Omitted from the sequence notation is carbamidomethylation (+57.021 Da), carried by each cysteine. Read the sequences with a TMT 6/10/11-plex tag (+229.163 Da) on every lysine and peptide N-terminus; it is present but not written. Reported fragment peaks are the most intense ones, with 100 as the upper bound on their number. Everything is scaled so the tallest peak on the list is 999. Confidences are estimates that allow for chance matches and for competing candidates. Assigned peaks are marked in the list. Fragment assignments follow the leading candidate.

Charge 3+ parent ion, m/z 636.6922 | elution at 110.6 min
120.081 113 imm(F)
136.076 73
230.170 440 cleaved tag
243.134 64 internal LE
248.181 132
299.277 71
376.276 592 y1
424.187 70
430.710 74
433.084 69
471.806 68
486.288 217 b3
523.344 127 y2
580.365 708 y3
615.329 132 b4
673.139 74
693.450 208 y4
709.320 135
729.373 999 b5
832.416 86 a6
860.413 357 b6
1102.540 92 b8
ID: NAAENMLEILGFK
How sure: near certain, 99%
Alternative assignments: n/a
Calculated monoisotopic mass: 1907.0592 Da | Error: -2.3 ppm | Protein match: Double-stranded RNA-binding protein Staufen homolog 1 (Stau1, Q9Z108) | Protein positions: 253-265 | Species: Mus musculus | Precursor neutral mass: 1907.055 Da | Residues whose order the peaks leave open: N1-A3, L7-E8

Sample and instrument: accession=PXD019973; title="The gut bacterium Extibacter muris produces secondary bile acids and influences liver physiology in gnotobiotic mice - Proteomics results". The specimen is from Mus musculus. Experimental condition: material: liver. The proteins were cleaved with trypsin. Acquisition instrument: Q Exactive HF.